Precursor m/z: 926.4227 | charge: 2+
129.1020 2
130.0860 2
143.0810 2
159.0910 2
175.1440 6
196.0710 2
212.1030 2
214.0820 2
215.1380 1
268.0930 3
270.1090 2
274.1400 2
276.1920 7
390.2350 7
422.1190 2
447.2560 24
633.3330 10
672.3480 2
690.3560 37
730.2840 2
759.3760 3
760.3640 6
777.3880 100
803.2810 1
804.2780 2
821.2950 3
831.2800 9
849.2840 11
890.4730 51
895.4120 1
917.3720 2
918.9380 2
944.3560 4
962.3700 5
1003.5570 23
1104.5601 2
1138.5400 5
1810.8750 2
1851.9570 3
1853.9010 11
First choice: [+42.0106]-ASC[+57.0215]DRGC[+57.0215]LLSPGEIM[+15.9949]K
Conf.: fairly confident
Chemical formula: C74H126N22O27S3 | Calculated mass: 1850.8325 Da | Error: -0.9 ppm | Matched intensity: 62% | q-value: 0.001 | Protein's organism: Rattus norvegicus | Neutral mass: 1850.831 Da | Order not shown by the fragments: A1-C7, P11-K16
Assignments:
129.1020 2 y1-H2O
130.0860 2 y1-NH3
143.0810 2 none
159.0910 2 none
175.1440 6 none
196.0710 2 none
212.1030 2 none
214.0820 2 none
215.1380 1 none
268.0930 3 none
270.1090 2 none
274.1400 2 none
276.1920 7 none
390.2350 7 none
422.1190 2 none
447.2560 24 none
633.3330 10 none
672.3480 2 y6-H2O
690.3560 37 y6
730.2840 2 none
759.3760 3 y7-H2O
760.3640 6 y7-NH3
777.3880 100 y7
803.2810 1 none
804.2780 2 none
821.2950 3 none
831.2800 9 none
849.2840 11 none
890.4730 51 y8
895.4120 1 none
917.3720 2 none
918.9380 2 none
944.3560 4 none
962.3700 5 none
1003.5570 23 y9
1104.5601 2 none
1138.5400 5 none
1810.8750 2 none
1851.9570 3 none
1853.9010 11 none

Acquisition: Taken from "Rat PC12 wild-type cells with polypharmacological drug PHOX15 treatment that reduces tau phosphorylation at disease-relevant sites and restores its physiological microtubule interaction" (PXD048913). organism=Rattus norvegicus. Digestion: trypsin. The data come from Q Exactive.